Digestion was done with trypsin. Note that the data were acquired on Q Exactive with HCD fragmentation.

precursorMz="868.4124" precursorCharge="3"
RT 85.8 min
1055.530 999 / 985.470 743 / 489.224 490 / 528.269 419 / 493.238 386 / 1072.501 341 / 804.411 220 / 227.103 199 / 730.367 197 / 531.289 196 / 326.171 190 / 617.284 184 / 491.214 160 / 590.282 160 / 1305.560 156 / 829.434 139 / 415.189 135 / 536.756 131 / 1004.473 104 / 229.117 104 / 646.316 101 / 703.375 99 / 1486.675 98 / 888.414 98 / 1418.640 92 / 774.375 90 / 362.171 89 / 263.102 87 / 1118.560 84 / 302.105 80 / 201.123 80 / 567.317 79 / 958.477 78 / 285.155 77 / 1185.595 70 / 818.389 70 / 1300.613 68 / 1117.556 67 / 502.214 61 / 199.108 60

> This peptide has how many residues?
The peptide is 23 residues long.

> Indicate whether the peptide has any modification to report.
No, there is none to report.

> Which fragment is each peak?
531.289 is y5, 646.316 is y6 +D, 774.375 is y7 +Q, 888.414 is y8 +N, 985.470 is y9 +P, 493.238 is y9^2, 1072.501 is y10 +S, 536.756 is y10^2, 1185.595 is y11 +L, 1300.613 is y12 +D, 1486.675 is y14 +GE, 263.102 is b2 +FD, 362.171 is b3 +V, 491.214 is b4 +E, 590.282 is b5 +V, 818.389 is b7 +ID, 1004.473 is b8 +W, 1117.556 is b9 +I, 1418.640 is b12 +GED, 201.123 is LS internal, 229.117 is VE internal, 1118.560 is b9 iso1

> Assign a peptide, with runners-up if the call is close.
1. FDVEVIDWIGEDLSPNQDGGIER (confident)

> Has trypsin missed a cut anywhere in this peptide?
There are none.